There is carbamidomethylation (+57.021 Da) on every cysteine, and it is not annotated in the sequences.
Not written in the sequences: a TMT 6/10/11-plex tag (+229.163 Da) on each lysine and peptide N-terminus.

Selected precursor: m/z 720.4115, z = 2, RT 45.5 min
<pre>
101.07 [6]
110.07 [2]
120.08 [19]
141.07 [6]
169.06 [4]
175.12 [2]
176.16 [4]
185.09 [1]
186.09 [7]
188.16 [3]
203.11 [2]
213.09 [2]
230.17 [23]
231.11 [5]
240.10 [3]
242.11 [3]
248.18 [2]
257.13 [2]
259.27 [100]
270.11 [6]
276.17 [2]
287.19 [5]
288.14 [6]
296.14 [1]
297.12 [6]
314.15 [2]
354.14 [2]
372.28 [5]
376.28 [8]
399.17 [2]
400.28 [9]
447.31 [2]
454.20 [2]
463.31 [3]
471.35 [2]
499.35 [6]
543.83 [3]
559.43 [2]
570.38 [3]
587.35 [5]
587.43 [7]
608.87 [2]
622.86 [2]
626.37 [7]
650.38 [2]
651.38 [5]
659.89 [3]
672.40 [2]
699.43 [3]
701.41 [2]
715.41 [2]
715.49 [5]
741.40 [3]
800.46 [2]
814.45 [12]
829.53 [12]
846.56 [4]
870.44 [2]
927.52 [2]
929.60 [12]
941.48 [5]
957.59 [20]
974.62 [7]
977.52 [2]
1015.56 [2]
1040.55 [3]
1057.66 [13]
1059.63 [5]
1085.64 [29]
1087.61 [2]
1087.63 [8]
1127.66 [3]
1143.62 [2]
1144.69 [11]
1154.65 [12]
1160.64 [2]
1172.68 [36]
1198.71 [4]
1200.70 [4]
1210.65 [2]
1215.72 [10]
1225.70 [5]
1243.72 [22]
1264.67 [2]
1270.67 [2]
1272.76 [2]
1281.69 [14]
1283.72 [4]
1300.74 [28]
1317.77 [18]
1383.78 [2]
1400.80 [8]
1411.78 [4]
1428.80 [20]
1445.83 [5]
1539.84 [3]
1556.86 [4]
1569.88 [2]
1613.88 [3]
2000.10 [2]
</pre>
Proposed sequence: GLVAEDYSK (very likely)
Modifications: only the fixed ones
Theoretical neutral mass: 1438.8073 Da
Mass error: +0.8 ppm
Matched intensity: 14%
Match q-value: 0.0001
Species: Bacillus subtilis
Measured neutral mass: 1438.808 Da
Residues the ladder does not order: none
Marked peaks: y1 at 376.28, y2 at 463.31, y3 at 626.37, y4 at 741.40, y5 at 870.44, y6 at 941.48, y7 at 1040.55, b1 at 287.19, b2 at 400.28, b3 at 499.35, b4 at 570.38, b5 at 699.43, b6 at 814.45, b7 at 977.52, a2 at 372.28, a3 at 471.35, tag ion at 230.17

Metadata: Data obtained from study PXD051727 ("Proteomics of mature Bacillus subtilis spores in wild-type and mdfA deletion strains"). This sample is of Bacillus subtilis PY79 origin. Recorded for this sample: strain: PY79; material: mature spores; extract: high pH reversed-phase peptide fraction; fraction: 3. Protease: trypsin. These spectra were measured on Orbitrap Fusion.